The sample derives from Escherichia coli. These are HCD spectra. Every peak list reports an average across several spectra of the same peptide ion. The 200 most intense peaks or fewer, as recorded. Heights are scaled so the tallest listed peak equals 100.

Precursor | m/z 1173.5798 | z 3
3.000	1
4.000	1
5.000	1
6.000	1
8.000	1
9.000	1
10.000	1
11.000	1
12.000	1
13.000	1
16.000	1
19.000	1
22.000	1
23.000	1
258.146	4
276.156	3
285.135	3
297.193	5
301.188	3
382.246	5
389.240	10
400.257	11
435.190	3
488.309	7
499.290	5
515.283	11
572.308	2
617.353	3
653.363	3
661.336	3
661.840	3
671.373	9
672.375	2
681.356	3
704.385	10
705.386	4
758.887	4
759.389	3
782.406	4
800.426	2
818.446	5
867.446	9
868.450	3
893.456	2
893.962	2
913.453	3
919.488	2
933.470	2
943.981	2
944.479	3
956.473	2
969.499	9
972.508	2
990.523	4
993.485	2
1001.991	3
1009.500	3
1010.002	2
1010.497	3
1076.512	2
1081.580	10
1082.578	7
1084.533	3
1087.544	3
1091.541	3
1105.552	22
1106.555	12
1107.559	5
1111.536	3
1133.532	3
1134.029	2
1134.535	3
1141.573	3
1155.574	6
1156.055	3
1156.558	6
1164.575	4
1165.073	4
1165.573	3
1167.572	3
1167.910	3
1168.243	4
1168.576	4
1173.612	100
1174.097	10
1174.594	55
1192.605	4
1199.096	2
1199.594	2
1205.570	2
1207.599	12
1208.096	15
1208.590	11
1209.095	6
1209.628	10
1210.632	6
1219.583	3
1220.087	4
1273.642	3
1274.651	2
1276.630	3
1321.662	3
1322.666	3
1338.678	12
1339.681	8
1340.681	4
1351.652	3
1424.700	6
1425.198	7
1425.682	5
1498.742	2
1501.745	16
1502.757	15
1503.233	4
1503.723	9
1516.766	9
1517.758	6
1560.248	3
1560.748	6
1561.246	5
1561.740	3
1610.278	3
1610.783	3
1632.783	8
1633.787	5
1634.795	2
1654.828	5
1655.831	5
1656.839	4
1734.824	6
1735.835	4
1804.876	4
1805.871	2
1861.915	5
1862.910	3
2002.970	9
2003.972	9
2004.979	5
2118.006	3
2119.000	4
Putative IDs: {"ATKVDGVFTADPAKDPTATMYEQLTYSEVLEK": 0.99}
PTMs: none | Formula: C156H244N36O54S | Theoretical neutral mass: 3517.7174 Da | Explained intensity: 60% | Backbone bonds with an ion: 25 of 31 | Species: Escherichia coli
Peak labels: 258.146 b_5^2+ | 276.156 y_2 | 297.193 internal PAK | 301.188 b_3 | 382.246 b_4-H2O | 389.240 y_3 | 400.257 b_4 | 435.190 internal FTAD | 488.309 y_4 | 515.283 b_5 | 572.308 b_6 | 617.353 y_5 | 653.363 b_7-H2O | 661.336 y_11-NH3^2+ | 661.840 y_11-NH3^2+ 13C | 671.373 b_7 | 672.375 b_7 13C | 704.385 y_6 | 705.386 y_6 13C | 758.887 b_15^2+ | 759.389 b_15^2+ 13C | 800.426 b_8-H2O | 818.446 b_8 | 867.446 y_7 | 868.450 y_7 13C | 893.456 b_18^2+ | 893.962 b_18^2+ 13C | 919.488 b_9 | 943.981 b_19^2+ | 944.479 b_19^2+ 13C | 972.508 b_10-H2O | 990.523 b_10 | 993.485 y_17-NH3^2+ | 1001.991 y_17^2+ | 1009.500 b_20^2+ | 1010.002 b_20^2+ 13C | 1010.497 b_20^2+ 13C2 | 1081.580 y_9 | 1082.578 y_9 13C | 1087.544 b_11-H2O | 1105.552 b_11 | 1106.555 b_11 13C | 1107.559 b_11 13C2 | 1167.572 p-H2O^3+ | 1167.910 p-H2O^3+ 13C | 1168.243 p-H2O^3+ 13C2 | 1168.576 p-H2O^3+ 13C3 | 1192.605 y_10-NH3 | 1207.599 y_21^2+ | 1208.096 y_21^2+ 13C | 1208.590 y_21^2+ 13C2 | 1209.095 y_21^2+ 13C3 | 1209.628 y_10 | 1210.632 y_10 13C | 1219.583 b_23^2+ | 1220.087 b_23^2+ 13C | 1273.642 b_13 | 1274.651 b_13 13C | 1321.662 y_11-NH3 | 1322.666 y_11-NH3 13C | 1338.678 y_11 | 1339.681 y_11 13C | 1340.681 y_11 13C2 | 1424.700 y_25^2+ | 1425.198 y_25^2+ 13C | 1425.682 y_25^2+ 13C2 | 1498.742 b_15-H2O | 1501.745 y_12 | 1502.757 y_12 13C | 1516.766 b_15 | 1517.758 b_15 13C | 1560.248 y_28^2+ | 1560.748 y_28^2+ 13C | 1561.246 y_28^2+ 13C2 | 1561.740 y_28^2+ 13C3 | 1632.783 y_13 | 1633.787 y_13 13C | 1634.795 y_13 13C2 | 1804.876 y_15 | 1805.871 y_15 13C | 2002.970 y_17 | 2003.972 y_17 13C | 2004.979 y_17 13C2 | 2118.006 y_18 | 2119.000 y_18 13C